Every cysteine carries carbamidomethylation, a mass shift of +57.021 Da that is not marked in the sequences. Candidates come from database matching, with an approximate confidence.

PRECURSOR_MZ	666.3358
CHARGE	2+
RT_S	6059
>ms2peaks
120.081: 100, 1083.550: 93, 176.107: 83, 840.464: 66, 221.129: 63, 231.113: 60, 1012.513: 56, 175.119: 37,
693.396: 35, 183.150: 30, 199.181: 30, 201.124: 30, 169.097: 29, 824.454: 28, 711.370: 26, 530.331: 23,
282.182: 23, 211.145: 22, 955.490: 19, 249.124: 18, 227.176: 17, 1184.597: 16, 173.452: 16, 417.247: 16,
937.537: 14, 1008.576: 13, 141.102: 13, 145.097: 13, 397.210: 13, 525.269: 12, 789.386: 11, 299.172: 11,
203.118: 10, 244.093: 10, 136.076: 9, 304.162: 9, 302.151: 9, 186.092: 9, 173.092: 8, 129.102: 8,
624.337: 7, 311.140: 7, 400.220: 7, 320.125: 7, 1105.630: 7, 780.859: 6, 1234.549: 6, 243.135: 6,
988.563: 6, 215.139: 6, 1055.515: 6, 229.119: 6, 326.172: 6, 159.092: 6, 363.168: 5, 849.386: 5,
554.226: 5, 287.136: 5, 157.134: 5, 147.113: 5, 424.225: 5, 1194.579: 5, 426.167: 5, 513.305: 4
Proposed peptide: FTAGDFYLLER (very high)
Mods: none | Calculated monoisotopic mass: 1330.6558 Da | Intensity explained: 61% | Cleavages seen: 10 of 10 | From protein: N-acetylneuraminate lyase (nanA, Q8RDN6) | Organism: Fusobacterium nucleatum | Measured neutral mass: 1330.657 Da
Peak assignments: 175.12 y1; 304.16 y2; 417.25 y3; 530.33 y4; 693.40 y5; 840.46 y6; 955.49 y7; 1012.51 y8; 1083.55 y9; 1184.60 y10; 249.12 b2; 287.14 y2-NH3; 400.22 y3-NH3; 513.31 y4-NH3; 231.11 b2-H2O; 302.15 b3-H2O; 221.13 a2; 145.10 int. TA-CO; 173.09 int. TA; 199.18 int. LL-CO; 215.14 int. LE-CO; 227.18 int. LL; 243.14 int. LE; 244.09 int. AGD; 311.14 int. FY; 320.13 int. GDF; 424.23 int. FYL; 426.17 int. DFY; 120.08 imm(F); 136.08 imm(Y)

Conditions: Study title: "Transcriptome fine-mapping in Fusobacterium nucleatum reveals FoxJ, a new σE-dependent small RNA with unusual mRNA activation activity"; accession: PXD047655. The analysed material came from Fusobacterium nucleatum subsp. nucleatum ATCC 23726. Recorded for this sample: strain: ATCC 23726; material: cells; genome: NZ_CP028109.1. Digest: trypsin. Measured on Orbitrap Fusion (HCD).